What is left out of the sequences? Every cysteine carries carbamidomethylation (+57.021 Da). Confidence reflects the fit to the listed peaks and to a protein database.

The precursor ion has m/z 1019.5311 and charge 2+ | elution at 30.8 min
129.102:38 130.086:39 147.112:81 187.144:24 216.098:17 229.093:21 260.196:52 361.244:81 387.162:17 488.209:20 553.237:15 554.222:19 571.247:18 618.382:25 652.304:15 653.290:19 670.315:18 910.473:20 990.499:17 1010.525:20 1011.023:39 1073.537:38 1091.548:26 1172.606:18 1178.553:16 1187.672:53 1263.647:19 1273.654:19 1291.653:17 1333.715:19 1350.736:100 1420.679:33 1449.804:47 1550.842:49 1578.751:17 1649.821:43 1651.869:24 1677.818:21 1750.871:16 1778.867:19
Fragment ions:
- 129.102: y1-18
- 130.086: y1-17
- 147.112: y1
- 216.098: internal TN
- 229.093: internal NN
- 260.196: y2
- 361.244: y3
- 387.162: b4
- 488.209: b5
- 571.247: b6-18
- 618.382: y6
- 670.315: b7-18
- 1010.525: parent-18^2+
- 1011.023: parent-17^2+
- 1178.553: b11
- 1187.672: y11
- 1333.715: y12-17
- 1350.736: y12
- 1420.679: b13
- 1449.804: y13
- 1550.842: y14
- 1578.751: b15
- 1649.821: a16
- 1677.818: b16
- 1750.871: a17
- 1778.867: b17
Top hit: GTNNTTVYGNRIEGTVTIK
Probability correct: 0.99
Precursor error: -0.7 ppm
Intensity explained: 76%
Backbone bonds with an ion: 11 of 18
Measured neutral mass: 2037.048 Da
Stretches of unproven order: G1-N4, G9-R11, I12-E13, G14-T15

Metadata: The analysed material came from Prevotella intermedia ATCC 25611 = DSM 20706. The sample: strain: ATCC 25611; medium: brain-heart infusion and tryptic soy broth with hemin, vitamin K and cysteine; time: 24 h growth. Digestion enzyme: trypsin. The instrument was Orbitrap Fusion Lumos.